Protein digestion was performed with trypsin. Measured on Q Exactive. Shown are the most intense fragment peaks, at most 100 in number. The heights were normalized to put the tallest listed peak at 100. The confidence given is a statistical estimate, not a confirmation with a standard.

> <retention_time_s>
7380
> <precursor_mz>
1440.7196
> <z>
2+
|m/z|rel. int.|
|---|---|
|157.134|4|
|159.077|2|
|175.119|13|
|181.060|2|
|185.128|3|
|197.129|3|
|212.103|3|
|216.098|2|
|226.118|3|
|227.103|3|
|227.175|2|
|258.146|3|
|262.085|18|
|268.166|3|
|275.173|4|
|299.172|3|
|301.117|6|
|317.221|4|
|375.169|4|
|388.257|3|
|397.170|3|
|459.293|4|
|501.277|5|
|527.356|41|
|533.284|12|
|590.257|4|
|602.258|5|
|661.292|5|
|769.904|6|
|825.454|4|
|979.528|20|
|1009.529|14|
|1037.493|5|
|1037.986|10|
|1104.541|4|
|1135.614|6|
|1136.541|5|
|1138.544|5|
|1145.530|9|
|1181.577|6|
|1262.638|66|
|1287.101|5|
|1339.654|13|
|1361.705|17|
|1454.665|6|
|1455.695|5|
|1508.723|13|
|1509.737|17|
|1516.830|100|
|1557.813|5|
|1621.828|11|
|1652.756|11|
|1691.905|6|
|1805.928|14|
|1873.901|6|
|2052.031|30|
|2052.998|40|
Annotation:
- y2 +QK, 275.173
- y3 +I, 388.257
- y4 +A, 459.293
- y9, 979.528
- y12 +PAD, 1262.638
- y13 +V, 1361.705
- y14 +M(+15.99), 1508.723
- y15 +L, 1621.828
- y17 +AL, 1805.928
- b6, 590.257
- b7 +A, 661.292
- b12, 1145.530
- y2-NH3, 258.146
- GSA internal, 216.098
- VPA internal, 268.166
- PADGNF internal, 602.258
- y14 13C, 1509.737
Interpretation: NMISGSAQADVALLM(+15.99)VPADGNFTTAIQK selected as M+1
P(correct): 0.90
Molecular formula: C123H203N33O42S2
Calculated mass: 2878.4205 Da
Matched intensity: 32%
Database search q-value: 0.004
Precursor neutral mass: 2879.425 Da (M+1 peak)
Order taken from the database: N1-S6, Q8-V11, P17-D19, G20-T24, Q27-K28